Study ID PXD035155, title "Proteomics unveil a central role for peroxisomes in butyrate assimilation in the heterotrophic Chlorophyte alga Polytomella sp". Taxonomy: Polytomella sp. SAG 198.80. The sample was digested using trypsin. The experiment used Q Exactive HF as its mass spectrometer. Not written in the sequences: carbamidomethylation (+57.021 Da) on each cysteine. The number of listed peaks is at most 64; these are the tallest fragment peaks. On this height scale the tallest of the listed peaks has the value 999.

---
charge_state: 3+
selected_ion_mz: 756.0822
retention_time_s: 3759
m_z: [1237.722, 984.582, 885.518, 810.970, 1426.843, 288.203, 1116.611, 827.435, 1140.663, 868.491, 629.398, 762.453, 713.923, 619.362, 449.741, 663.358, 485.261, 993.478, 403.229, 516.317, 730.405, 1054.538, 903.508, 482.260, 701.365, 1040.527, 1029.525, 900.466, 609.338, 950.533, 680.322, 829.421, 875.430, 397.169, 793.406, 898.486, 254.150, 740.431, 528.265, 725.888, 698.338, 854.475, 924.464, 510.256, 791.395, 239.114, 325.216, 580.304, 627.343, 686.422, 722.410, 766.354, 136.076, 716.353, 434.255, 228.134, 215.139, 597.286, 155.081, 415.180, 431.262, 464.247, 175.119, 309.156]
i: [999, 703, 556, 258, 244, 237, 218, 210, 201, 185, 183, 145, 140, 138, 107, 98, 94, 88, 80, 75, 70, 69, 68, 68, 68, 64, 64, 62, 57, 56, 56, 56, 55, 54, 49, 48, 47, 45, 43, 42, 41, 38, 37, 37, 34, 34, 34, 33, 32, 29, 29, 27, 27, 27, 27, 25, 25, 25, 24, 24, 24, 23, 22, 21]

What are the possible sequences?
* ELGDISTLAEPGVVQQLIDLR: very strong, 99%

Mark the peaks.
175.119 [y1], 288.203 [y2], 403.229 [y3], 516.317 [y4], 629.398 [y5], 885.518 [y7], 984.582 [y8], 1140.663 [y10], 1237.722 [y11], 619.362 [y11^2+], 415.180 [b4], 528.265 [b5], 716.353 [b7], 829.421 [b8], 900.466 [b9], 1029.525 [b10], 740.431 [y6-NH3], 868.491 [y7-NH3], 434.255 [y7-H2O^2+], 397.169 [b4-H2O], 510.256 [b5-H2O], 597.286 [b6-H2O], 698.338 [b7-H2O], 215.139 [a2], 155.081 [int. PG], 228.134 [int. VQ], 254.150 [int. PGV], 609.338 [int. PGVVQQ]

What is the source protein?
Acetyl-coenzyme A synthetase (PPAR00522_LOCUS11893, A0A6U0VSC6, Polytomella parva), residues 647 to 667.